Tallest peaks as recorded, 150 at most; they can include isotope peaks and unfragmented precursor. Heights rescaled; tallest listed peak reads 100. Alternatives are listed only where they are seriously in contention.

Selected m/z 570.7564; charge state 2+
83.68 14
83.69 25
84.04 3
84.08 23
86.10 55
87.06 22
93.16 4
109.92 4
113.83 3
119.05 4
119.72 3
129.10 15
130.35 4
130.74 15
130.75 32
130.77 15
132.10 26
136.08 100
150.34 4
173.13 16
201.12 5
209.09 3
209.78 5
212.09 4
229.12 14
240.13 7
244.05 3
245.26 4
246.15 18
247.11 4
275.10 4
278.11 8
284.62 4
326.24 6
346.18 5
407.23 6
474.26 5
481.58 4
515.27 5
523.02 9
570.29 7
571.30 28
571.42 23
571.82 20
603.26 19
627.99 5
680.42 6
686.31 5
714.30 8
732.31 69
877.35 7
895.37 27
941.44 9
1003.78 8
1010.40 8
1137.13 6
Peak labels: y1 +L 132.10 | y2 +N 246.15 | b5 603.26 | b6 +E 732.31 | b7 +Y 895.37 | y2-NH3 229.12 | b2-H2O 240.13 | b6-H2O 714.30 | b7-H2O 877.35 | internal-YN 278.11 | imm E-H2O 84.04 | imm K-NH3 84.08 | imm L/I 86.10 | imm N 87.06 | imm Y 136.08
Proposed sequence: KEDTEEYNL
Conf.: 0.99
PTMs: none
Chemical formula: C48H73N11O21
Theoretical neutral mass: 1139.4982 Da
Error: -0.0 ppm
Bonds covered: 4 of 8
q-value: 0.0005
Organism: Homo sapiens
Neutral mass: 1139.498 Da
Residues the ladder does not order: K1-E5

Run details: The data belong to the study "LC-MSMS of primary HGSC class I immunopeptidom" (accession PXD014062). organism=Homo sapiens. Sample conditions: material: ovarian tumor tissue; clinical group: high-grade serous ovarian carcinoma; extract: MHC class I immunoprecipitated peptides (W6/32). The peptides under study were measured in the absence of a protease digestion step. The instrument in this experiment was Q Exactive HF.